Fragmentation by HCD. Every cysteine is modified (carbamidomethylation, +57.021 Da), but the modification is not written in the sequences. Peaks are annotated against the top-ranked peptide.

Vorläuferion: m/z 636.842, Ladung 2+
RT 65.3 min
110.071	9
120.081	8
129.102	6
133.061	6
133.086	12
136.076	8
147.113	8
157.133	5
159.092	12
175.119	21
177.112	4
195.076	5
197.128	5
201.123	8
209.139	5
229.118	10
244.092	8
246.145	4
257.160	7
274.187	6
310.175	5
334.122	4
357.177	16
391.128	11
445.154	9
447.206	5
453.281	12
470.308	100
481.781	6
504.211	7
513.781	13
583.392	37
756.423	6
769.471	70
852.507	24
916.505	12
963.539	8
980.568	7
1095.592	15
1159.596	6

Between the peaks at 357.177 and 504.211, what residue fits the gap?
gap=147.034; residue=methionine (M) with oxidation; residue mass=147.035

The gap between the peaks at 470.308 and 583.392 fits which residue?
The gap is 113.084, which matches leucine or isoleucine (L/I), residue mass 113.084.

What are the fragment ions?
y1 +R (175.12), y2 +V (274.19), y4 +PV (470.31), y5 +L (583.39), y6 +W (769.47), y7 +M[Oxidation] (916.51), y9 +DQ (1159.60), b2 +ID (229.12), b3 +Q (357.18), b4 +M[Oxidation] (504.21), y2-NH3 (257.16), y4-NH3 (453.28), y7-CH4SO (852.51), y8-CH4SO (980.57), y9-CH4SO (1095.59), a2 (201.12), int(PV) (197.13), int(DQ) (244.09), int(M[Oxidation]W) (334.12), int(DQM[Oxidation]) (391.13), int(M[Oxidation]WL) (447.21), immonium W (159.09)

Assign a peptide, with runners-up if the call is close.
IDQM[Oxidation]WLPVVR [0.99]

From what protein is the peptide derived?
Probable phosphoglycerate mutase 4 (PGAM4, Q8N0Y7), residues 74 to 83; it is shared, with other genes numbering 1.